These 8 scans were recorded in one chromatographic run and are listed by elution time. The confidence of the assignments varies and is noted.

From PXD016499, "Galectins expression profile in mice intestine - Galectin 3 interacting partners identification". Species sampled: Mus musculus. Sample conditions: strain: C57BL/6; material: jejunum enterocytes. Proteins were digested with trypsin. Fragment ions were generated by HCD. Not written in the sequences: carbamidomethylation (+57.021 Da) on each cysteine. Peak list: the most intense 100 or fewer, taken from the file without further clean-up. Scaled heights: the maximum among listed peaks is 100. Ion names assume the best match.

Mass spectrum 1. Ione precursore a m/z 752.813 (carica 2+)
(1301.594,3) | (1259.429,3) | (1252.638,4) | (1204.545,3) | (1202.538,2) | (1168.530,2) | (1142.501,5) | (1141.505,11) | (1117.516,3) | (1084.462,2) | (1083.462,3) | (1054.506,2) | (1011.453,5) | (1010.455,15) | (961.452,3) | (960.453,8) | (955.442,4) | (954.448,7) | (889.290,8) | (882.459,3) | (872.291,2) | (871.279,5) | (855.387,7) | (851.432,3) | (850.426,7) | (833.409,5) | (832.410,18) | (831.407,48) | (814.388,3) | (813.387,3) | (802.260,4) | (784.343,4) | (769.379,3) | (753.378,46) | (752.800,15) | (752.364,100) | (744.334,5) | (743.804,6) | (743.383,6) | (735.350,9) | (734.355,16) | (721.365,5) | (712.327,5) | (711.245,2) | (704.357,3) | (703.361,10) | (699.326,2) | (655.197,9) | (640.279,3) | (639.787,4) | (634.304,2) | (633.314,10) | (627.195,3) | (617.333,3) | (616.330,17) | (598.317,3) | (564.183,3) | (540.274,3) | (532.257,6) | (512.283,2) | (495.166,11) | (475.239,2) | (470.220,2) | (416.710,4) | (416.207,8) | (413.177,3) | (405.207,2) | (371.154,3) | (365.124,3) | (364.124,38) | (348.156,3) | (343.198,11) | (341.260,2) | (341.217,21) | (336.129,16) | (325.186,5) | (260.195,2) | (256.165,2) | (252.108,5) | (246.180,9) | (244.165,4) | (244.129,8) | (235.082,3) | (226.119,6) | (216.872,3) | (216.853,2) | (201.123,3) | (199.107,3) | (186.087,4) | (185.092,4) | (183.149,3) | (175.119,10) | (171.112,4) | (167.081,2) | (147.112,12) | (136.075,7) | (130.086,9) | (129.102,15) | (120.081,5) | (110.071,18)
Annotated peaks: {"110.071": "immonium H", "120.081": "immonium F", "129.102": "y1-H2O", "130.086": "y1-NH3", "147.112": "y1", "246.180": "y2", "336.129": "a3", "364.124": "b3", "365.124": "b3 iso1", "371.154": "internal PGSE", "470.220": "internal PGSEV", "495.166": "b4", "598.317": "y6-H2O", "616.330": "y6", "617.333": "y6 iso1", "627.195": "a5", "639.787": "y11++", "655.197": "b5", "703.361": "y7", "743.804": "precursor-H2O++", "802.260": "b6", "850.426": "y8", "851.432": "y8 iso1", "871.279": "b7-H2O", "889.290": "b7", "1010.455": "y9", "1011.453": "y9 iso1", "1141.505": "y10", "1142.501": "y10 iso1", "1259.429": "b11"}
Likeliest peptide: EN[Ammonia-loss]HMCFSPGSEVK (75%); something unlisted (25%)

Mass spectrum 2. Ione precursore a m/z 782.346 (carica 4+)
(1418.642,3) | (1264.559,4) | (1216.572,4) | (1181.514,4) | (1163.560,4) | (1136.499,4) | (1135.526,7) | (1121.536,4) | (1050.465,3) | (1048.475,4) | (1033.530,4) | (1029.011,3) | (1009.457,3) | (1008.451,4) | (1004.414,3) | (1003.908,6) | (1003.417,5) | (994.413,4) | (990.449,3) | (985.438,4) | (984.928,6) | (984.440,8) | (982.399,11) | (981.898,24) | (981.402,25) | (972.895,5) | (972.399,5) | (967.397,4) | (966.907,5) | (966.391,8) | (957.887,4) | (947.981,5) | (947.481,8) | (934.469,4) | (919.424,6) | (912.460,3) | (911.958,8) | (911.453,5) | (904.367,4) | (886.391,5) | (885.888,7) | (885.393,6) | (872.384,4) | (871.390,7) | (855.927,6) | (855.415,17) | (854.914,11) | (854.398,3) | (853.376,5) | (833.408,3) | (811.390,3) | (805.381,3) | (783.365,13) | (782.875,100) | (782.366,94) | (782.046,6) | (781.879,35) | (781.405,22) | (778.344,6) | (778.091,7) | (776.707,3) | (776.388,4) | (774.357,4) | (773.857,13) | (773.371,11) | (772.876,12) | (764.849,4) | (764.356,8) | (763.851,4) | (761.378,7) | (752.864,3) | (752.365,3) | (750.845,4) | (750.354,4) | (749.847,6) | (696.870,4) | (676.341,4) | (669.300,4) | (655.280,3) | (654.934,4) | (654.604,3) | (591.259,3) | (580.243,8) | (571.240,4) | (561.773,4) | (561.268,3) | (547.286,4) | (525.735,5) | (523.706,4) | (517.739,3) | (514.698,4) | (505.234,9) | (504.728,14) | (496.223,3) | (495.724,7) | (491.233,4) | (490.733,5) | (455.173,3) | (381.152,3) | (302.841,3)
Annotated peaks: none made
Likeliest peptide: unknown

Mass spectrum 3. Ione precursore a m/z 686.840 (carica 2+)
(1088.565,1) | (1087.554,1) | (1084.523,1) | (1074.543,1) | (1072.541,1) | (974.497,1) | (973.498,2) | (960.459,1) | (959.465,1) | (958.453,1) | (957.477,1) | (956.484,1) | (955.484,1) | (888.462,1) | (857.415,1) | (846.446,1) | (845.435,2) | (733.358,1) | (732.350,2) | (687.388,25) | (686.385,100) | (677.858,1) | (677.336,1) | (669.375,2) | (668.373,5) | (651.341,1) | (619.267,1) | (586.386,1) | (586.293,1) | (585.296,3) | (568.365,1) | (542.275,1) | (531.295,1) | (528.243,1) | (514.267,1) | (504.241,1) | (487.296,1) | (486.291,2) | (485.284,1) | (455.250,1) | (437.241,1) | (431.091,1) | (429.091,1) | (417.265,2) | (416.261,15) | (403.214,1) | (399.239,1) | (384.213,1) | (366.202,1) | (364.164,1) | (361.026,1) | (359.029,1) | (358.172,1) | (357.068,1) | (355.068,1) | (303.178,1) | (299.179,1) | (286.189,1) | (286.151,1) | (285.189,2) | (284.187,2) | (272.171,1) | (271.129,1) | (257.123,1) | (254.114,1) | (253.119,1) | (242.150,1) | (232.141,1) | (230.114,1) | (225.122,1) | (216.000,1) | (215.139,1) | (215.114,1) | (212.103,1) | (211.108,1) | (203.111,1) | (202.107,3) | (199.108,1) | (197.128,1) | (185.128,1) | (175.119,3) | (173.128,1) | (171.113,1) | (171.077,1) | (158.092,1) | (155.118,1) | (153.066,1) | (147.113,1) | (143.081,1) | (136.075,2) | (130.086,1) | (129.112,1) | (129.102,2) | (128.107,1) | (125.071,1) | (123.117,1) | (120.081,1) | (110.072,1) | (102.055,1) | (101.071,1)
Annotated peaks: {"101.071": "immonium Q", "102.055": "immonium E", "129.112": "immonium R", "143.081": "a2", "153.066": "b2-H2O", "158.092": "y1-NH3", "171.077": "b2", "175.119": "y1", "254.114": "b3-H2O", "286.151": "y2-H2O", "358.172": "y3-NH3", "504.241": "y4", "528.243": "b5", "542.275": "y9-H2O++", "619.267": "y5", "732.350": "y6", "733.358": "y6 iso1", "845.435": "y7", "955.484": "y8-H2O", "973.498": "y8", "974.497": "y8 iso1", "1084.523": "y9-NH3"}
Likeliest peptide: [Acetyl]-GATQQILDEAER (85%); something unlisted (15%)
Calculated monoisotopic mass: 1371.6630 Da
Explained intensity: 9%

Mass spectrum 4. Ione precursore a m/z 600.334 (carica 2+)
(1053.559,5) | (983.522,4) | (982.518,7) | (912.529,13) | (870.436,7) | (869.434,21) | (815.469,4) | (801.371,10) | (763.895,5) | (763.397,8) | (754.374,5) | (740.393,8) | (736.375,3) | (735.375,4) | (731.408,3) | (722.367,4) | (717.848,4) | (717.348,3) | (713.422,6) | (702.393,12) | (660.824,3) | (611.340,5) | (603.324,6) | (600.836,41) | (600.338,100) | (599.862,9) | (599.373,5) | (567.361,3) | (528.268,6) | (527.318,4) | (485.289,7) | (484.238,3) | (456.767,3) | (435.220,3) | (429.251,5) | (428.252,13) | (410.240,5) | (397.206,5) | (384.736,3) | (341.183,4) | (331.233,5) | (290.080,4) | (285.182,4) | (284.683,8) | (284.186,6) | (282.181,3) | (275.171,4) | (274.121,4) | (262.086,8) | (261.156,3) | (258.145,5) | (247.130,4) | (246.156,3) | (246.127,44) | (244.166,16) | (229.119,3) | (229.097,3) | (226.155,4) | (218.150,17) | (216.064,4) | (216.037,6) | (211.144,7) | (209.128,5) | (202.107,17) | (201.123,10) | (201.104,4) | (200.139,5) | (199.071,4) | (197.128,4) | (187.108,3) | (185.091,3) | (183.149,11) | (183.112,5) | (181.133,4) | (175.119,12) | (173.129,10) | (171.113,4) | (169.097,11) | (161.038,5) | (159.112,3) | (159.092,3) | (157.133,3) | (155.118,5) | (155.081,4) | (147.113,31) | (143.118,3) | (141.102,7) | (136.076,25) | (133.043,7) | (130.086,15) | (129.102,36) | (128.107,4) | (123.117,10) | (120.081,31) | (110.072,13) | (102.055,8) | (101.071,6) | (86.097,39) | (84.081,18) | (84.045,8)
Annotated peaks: {"84.045": "immonium E-H2O", "84.081": "immonium K-NH3", "86.097": "immonium L/I", "102.055": "immonium E", "129.102": "y1-H2O", "130.086": "y1-NH3", "147.113": "y1", "200.139": "y2-H2O", "201.123": "y2-NH3", "218.150": "y2", "331.233": "y3", "435.220": "b7++", "600.338": "precursor++", "600.836": "precursor++ iso1", "740.393": "b6", "869.434": "b7", "870.436": "b7 iso1", "982.518": "b8", "983.522": "b8 iso1", "1053.559": "b9"}
Likeliest peptide: [Acetyl]-RGEILEEIAK (60%); something unlisted (40%)

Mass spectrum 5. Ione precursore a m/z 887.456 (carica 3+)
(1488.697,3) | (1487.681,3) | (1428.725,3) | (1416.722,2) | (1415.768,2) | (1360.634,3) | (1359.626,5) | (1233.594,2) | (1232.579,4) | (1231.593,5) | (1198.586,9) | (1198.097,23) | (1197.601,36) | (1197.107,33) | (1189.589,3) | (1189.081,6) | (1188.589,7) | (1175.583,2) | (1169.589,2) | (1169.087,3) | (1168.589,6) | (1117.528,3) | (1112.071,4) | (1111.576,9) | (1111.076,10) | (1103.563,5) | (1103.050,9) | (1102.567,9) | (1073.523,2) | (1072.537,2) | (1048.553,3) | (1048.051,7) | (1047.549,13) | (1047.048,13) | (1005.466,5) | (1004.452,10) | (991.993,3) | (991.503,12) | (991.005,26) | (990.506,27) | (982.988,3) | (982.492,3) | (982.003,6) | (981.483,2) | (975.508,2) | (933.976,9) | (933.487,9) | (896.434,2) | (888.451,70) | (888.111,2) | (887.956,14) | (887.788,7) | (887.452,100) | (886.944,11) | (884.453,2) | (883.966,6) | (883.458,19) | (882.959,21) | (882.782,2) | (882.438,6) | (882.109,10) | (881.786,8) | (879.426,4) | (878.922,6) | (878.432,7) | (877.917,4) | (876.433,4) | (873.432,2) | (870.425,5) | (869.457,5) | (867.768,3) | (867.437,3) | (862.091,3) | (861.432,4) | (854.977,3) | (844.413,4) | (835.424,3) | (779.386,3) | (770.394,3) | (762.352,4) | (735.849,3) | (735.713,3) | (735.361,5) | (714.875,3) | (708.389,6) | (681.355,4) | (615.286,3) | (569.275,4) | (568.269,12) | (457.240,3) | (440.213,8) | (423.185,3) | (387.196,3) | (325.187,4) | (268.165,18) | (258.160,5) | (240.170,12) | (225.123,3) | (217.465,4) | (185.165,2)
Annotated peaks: {"240.170": "a2", "268.165": "b2", "325.187": "b3", "423.185": "b4-NH3", "440.213": "b4", "457.240": "internal QINT", "568.269": "b5", "569.275": "b5 iso1", "681.355": "b6", "708.389": "y11++", "770.394": "b14-NH3++", "878.432": "b8-H2O", "881.786": "precursor-NH3+++", "882.959": "y14++", "883.458": "y14++ iso1", "883.966": "y14++ iso2", "887.452": "precursor+++", "887.788": "precursor+++ iso1", "896.434": "b8", "933.487": "y15++", "975.508": "y7", "982.003": "y16-NH3++", "990.506": "y16++", "991.005": "y16++ iso1", "991.503": "y16++ iso2", "1047.048": "y17++", "1047.549": "y17++ iso1", "1048.051": "y17++ iso2", "1048.553": "y17++ iso3", "1102.567": "y18-NH3++", "1111.076": "y18++", "1111.576": "y18++ iso1", "1112.071": "y18++ iso2", "1168.589": "y19++", "1169.087": "y19++ iso1", "1169.589": "y19++ iso2", "1188.589": "y20-NH3++", "1189.081": "y20-NH3++ iso1", "1189.589": "y20-NH3++ iso2", "1197.107": "y20++", "1197.601": "y20++ iso1", "1198.097": "y20++ iso2", "1415.768": "y11"}
Likeliest peptide: [Delta:H(2)C(2)]-LQGDQINTPHDVLVEYQQRPQR (85%); something unlisted (15%)
Calculated monoisotopic mass: 2659.3467 Da
Explained intensity: 63%

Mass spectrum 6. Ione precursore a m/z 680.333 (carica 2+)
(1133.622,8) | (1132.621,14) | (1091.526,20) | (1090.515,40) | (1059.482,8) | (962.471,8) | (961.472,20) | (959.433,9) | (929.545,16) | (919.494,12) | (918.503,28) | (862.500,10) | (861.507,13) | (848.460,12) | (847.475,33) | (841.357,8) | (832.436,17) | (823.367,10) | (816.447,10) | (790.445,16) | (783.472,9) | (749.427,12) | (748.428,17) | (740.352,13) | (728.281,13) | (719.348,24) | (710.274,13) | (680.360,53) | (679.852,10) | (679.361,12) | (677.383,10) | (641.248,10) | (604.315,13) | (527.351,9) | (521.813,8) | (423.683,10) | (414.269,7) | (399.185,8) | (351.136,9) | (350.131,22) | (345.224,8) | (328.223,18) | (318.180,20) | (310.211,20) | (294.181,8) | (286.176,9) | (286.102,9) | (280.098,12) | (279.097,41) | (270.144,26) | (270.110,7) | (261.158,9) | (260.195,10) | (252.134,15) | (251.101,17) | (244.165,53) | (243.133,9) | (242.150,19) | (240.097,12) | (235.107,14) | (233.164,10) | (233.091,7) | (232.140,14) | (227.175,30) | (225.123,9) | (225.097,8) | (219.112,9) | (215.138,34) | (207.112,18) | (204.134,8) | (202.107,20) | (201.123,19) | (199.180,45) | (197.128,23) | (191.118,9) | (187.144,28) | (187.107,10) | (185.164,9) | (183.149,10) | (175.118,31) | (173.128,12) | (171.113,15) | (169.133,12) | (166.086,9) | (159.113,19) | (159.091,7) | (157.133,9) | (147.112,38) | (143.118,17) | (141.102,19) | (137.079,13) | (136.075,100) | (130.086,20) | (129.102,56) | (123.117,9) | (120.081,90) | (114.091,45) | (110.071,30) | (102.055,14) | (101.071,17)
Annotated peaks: {"101.071": "immonium Q", "102.055": "immonium E", "114.091": "a1", "175.118": "y1", "232.140": "y2", "242.150": "a2", "252.134": "b2-H2O", "270.144": "b2", "345.224": "y3", "399.185": "b3", "719.348": "y6", "832.436": "y7", "961.472": "y8", "962.471": "y8 iso1", "1090.515": "y9", "1091.526": "y9 iso1"}
Likeliest peptide: [Acetyl]-VQEEIDCVIGR (85%); something unlisted (15%)
Calculated monoisotopic mass: 1358.6500 Da
Explained intensity: 18%

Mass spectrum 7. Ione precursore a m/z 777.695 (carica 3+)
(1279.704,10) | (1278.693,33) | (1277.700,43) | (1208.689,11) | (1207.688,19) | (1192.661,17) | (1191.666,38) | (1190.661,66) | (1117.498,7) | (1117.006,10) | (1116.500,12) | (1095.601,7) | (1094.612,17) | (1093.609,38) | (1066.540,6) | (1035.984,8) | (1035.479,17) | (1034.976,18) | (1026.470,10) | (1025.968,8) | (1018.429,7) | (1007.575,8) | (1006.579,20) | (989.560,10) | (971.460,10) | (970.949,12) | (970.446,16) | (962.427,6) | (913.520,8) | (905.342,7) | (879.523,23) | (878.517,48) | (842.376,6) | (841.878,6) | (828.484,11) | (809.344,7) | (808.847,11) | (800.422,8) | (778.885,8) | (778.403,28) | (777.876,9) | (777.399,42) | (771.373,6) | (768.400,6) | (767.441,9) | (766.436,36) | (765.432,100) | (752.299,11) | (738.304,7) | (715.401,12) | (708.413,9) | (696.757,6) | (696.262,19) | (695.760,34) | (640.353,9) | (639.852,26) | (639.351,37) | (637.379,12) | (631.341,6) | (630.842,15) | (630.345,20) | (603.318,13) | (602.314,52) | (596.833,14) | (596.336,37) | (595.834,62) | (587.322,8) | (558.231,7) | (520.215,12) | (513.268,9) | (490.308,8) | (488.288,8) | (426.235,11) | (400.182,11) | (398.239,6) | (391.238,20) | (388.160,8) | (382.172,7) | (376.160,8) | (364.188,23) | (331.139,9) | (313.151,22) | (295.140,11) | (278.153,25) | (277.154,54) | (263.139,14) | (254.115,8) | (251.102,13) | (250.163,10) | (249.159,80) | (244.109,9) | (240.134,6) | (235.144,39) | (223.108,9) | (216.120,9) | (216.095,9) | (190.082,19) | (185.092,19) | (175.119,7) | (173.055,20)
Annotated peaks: {"235.144": "a2", "263.139": "b2", "364.188": "a3", "602.314": "y6", "603.318": "y6 iso1", "715.401": "y7", "828.484": "y8", "841.878": "y15++", "842.376": "y15++ iso1", "970.446": "y18++", "970.949": "y18++ iso1", "971.460": "y18++ iso2", "1025.968": "y19-H2O++", "1026.470": "y19-H2O++ iso1", "1034.976": "y19++", "1035.479": "y19++ iso1", "1035.984": "y19++ iso2", "1116.500": "y20++", "1117.006": "y20++ iso1"}
Likeliest peptide: VYEGSILEADCDILIPAASEK, carrying a calcium ion in place of two protons (+37.947 Da) at an undetermined site (40%); something unlisted (60%)

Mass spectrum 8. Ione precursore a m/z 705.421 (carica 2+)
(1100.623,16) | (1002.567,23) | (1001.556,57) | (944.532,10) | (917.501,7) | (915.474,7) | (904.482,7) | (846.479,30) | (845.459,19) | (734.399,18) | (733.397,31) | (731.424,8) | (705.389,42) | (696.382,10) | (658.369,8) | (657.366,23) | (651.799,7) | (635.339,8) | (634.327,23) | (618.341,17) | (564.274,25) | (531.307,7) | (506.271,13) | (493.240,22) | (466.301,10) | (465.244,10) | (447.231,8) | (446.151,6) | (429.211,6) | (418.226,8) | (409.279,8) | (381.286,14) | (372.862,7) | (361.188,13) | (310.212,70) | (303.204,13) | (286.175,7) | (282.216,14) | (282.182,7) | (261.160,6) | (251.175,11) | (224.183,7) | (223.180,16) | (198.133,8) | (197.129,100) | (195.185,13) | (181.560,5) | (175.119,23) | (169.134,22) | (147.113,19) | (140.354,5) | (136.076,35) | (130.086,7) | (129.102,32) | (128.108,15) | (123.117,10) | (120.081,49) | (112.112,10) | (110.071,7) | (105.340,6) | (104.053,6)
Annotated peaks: {"112.112": "a1", "129.102": "y1-H2O", "130.086": "y1-NH3", "147.113": "y1", "169.134": "a2", "197.129": "b2", "198.133": "b2 iso1", "282.216": "a3", "286.175": "y3-NH3", "303.204": "y3", "310.212": "b3", "381.286": "a4", "409.279": "b4", "418.226": "y4", "466.301": "b5", "531.307": "y5", "618.341": "y6", "731.424": "y7", "845.459": "y8", "944.532": "y9", "1001.556": "y10", "1002.567": "y10 iso1", "1100.623": "y11"}
Likeliest peptide: [Delta:H(2)C(2)]-LGLVGVNLSLDGVK (85%); something unlisted (15%)
Calculated monoisotopic mass: 1408.8290 Da
Explained intensity: 47%